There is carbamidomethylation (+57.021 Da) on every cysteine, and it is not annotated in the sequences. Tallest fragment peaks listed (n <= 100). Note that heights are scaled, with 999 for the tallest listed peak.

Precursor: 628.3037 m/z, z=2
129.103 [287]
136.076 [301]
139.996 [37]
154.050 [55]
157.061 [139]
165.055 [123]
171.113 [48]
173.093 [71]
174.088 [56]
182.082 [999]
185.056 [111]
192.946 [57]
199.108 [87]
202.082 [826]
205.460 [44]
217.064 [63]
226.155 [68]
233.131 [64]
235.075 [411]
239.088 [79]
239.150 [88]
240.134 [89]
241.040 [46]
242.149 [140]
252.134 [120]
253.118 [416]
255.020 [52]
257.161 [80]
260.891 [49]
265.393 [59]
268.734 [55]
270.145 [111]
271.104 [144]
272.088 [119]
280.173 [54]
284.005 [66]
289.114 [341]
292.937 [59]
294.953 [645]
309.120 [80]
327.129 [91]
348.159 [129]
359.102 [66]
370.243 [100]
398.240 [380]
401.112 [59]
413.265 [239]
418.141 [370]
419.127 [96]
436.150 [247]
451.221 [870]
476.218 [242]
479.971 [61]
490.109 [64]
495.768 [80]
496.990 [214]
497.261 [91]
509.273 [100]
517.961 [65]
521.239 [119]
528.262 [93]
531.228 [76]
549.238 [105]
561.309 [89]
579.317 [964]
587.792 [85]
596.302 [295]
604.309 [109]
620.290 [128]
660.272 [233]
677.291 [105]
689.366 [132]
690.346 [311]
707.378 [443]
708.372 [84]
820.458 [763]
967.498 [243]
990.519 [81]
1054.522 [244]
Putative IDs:
* SNSM(ox)LQKPTAY [0.99]
Formula: C53H86N14O19S
Calculated mass: 1254.5914 Da
Matched intensity: 74%
Protein: AF4/FMR2 family member 4 (AFF4, Q9UHB7)
Location: 246-256
Species: Homo sapiens
Neutral mass: 1254.593 Da
Annotated peaks: {"182.082": "y1", "253.118": "y2", "451.221": "y4", "579.317": "y5", "707.378": "y6", "820.458": "y7", "967.498": "y8", "1054.522": "y9", "202.082": "b2", "289.114": "b3", "436.150": "b4", "549.238": "b5", "677.291": "b6", "561.309": "y5-H2O", "689.366": "y6-H2O", "690.346": "y6-NH3", "185.056": "b2-NH3", "271.104": "b3-H2O", "272.088": "b3-NH3", "418.141": "b4-H2O", "419.127": "b4-NH3", "531.228": "b5-H2O", "660.272": "b6-NH3", "174.088": "a2", "521.239": "a5", "596.302": "precursor-CH4SO²⁺", "171.113": "int. PT-CO", "173.093": "int. TA", "199.108": "int. PT", "217.064": "int. SM(ox)-H2O", "226.155": "int. KP", "235.075": "int. SM(ox)", "242.149": "int. LQ", "252.134": "int. PTA-H2O", "257.161": "int. QK", "270.145": "int. PTA", "348.159": "int. SM(ox)L", "370.243": "int. LQK", "398.240": "int. KPTA", "476.218": "int. SM(ox)LQ", "136.076": "immonium Y"}

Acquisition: The sample under study is from Homo sapiens. The data were collected using HCD fragmentation.